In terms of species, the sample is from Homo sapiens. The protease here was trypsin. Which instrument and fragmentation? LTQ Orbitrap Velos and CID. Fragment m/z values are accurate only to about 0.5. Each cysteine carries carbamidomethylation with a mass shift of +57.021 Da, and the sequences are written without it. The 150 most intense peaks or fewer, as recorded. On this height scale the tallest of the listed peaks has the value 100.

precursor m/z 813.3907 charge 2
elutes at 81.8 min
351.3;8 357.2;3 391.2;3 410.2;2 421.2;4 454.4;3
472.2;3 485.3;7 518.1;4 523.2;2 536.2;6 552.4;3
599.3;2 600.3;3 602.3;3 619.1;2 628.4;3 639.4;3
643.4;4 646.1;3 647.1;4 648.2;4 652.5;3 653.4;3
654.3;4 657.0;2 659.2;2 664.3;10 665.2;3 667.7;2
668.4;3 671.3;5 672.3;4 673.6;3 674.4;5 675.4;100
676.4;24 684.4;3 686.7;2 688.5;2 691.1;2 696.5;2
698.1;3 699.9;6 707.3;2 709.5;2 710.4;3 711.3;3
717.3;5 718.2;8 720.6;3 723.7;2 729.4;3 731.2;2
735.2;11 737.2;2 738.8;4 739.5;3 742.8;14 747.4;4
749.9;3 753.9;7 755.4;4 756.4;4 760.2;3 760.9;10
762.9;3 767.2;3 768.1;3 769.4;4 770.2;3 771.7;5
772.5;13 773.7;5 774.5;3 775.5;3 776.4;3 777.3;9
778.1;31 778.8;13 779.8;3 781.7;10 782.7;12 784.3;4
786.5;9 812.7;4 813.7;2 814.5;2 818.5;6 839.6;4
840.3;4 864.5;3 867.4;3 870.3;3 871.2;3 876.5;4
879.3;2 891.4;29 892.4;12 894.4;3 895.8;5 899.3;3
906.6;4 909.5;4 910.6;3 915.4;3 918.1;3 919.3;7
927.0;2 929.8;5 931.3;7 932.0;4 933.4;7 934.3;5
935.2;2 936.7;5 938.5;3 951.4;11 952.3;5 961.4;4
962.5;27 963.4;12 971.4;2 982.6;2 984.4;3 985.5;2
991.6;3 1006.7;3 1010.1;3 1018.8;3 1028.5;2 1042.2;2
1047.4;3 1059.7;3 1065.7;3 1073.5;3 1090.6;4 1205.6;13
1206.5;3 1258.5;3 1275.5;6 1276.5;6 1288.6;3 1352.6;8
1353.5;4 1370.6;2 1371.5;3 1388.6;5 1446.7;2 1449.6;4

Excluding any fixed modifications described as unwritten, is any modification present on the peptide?
Yes, this peptide has oxidation on M3 and a heavy SILAC label on R14.

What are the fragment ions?
351.3: y3
421.2: b3
536.2: b4
664.3: b5
665.2: b5 M+1
675.4: y6
676.4: y6 M+1
717.3: b6-H2O
718.2: b6-NH3
735.2: b6
891.4: y8
892.4: y8 M+1
951.4: b8
952.3: b8 M+1
962.5: y9
963.4: y9 M+1
1073.5: y10-NH3
1090.6: y10
1205.6: y11
1206.5: y11 M+1
1275.5: b11
1370.6: b12-H2O
1371.5: b12-NH3
1388.6: b12

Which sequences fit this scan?
  CLM[+15.9949]DQATDPNILGR[+6.0201] (confident)

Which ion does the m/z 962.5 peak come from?
At m/z 962.5 the ion is y9, which denotes the last 9 residues (ATDPNILGR), charge 1+.